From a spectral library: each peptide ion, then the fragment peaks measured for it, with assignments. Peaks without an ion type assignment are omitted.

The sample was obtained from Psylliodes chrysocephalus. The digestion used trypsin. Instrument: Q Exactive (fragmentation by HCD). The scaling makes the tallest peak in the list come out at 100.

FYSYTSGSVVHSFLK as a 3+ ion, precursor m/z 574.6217
120.081 73 immonium F
129.102 8 y1-H2O
130.086 6 y1-NH3
136.076 100 immonium Y
147.113 11 y1
161.092 3 int. TS-CO
171.076 2 int. TS-H2O
189.086 4 int. TS
223.108 55 int. YS-CO
225.100 1 int. HS
235.107 2 int. SF
237.122 6 int. YT-CO
242.185 1 y2-H2O
251.102 23 int. YS
260.197 6 y2
265.117 5 int. YT
283.144 84 a2
311.139 18 b2
333.142 1 int. TSGS
334.140 5 int. SYT-H2O
352.151 7 int. SYT
365.716 2 y6++
372.166 2 int. HSF
380.159 4 b3-H2O
398.171 4 b3
407.265 3 y3
458.765 2 y8++
487.278 5 y9++
494.297 12 y4
530.792 12 y10++
572.313 4 y11-H2O++
581.316 18 y11++
613.343 3 y5-H2O
631.356 20 y5
653.844 2 y12-H2O++
662.849 4 y12++
697.361 6 y13-H2O++
706.365 9 y13++
730.423 15 y6
787.893 1 y14++
829.491 6 y7
916.529 6 y8
973.546 16 y9
1042.559 2 y10-H2O
1060.579 23 y10
1143.622 3 y11-H2O
1161.627 19 y11
Estimated confidence: firm

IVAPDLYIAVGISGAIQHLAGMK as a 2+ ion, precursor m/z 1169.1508
185.165 22 a2
201.124 8 int. IS
213.087 10 int. PD
213.160 35 b2
229.118 9 int. DL
284.124 10 int. APD
284.196 11 b3
326.171 28 int. PDL
335.174 8 y3
397.212 13 int. APDL
406.213 13 y4
489.235 24 int. PDLY
496.276 11 b5
519.298 6 y5
602.319 23 int. PDLYI
609.364 15 b6
656.358 19 y6
673.355 37 int. PDLYIA
772.424 41 b7
784.415 11 y7
785.417 11 y7 M+1
885.501 19 b8
897.503 8 y8
956.546 12 b9
1025.556 21 y10
1027.561 25 y20++
1063.083 14 y21++
1112.590 50 y11
1225.674 20 y12
1282.693 100 y13
1381.762 44 y14
1452.799 70 y15
1565.883 38 y16
1728.952 22 y17
2054.119 10 y20
Estimated confidence: firm

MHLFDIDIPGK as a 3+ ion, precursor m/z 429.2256
104.053 1 immonium M
110.072 13 immonium H
120.081 16 immonium F
127.087 2 int. PG-CO
129.102 21 y1-H2O
130.087 13 y1-NH3
147.113 27 y1
151.097 4 y3++
155.081 5 int. PG
183.149 6 int. IP-CO
186.124 5 y2-H2O
187.108 13 y2-NH3
201.123 18 int. DI-CO
204.134 26 y2
211.144 4 int. IP
223.155 11 int. HL-CO
229.118 6 int. DI
241.112 3 a2
251.151 33 int. HL
261.158 1 int. LF
269.107 41 b2
283.177 5 y3-H2O
301.187 100 y3
382.191 29 b3
414.271 9 y4
511.289 1 y5-H2O
513.247 6 int. HLFD
529.304 14 y5
626.281 1 b5-H2O
644.287 31 b5
729.374 1 a6
757.372 4 b6
872.395 10 b7
Estimated confidence: firm